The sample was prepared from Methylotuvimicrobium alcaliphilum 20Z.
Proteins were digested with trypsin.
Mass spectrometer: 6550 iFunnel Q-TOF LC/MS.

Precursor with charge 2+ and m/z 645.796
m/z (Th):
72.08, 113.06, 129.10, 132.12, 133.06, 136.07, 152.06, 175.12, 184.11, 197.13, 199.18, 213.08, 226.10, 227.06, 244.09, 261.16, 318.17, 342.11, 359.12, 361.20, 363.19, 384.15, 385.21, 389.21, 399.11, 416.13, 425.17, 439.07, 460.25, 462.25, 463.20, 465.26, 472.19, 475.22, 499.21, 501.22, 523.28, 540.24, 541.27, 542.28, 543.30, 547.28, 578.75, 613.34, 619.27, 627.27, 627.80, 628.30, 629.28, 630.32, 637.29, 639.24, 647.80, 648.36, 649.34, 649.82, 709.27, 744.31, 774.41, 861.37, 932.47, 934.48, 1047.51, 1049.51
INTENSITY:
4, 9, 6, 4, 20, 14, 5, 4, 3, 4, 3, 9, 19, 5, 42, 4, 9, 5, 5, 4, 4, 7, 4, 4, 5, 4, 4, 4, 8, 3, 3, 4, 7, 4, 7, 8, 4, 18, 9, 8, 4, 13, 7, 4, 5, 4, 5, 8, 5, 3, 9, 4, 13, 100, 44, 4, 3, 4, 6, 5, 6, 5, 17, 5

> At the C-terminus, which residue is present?
That is lysine (K).

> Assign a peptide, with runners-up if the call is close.
DQDGTQVSAAGNK
Conf.: very strong

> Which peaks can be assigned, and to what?
y2	261.16
y3	318.17
y4	389.21
y5	460.25
y6	547.28
y8	774.41
y10	932.47
y11	1047.51
b2	244.09
b3	359.12
b4	416.13
b7	744.31
y1-H2O	129.10
b2-NH3	227.06
b4-NH3	399.11
prec-NH3^2	637.29
imm. V	72.08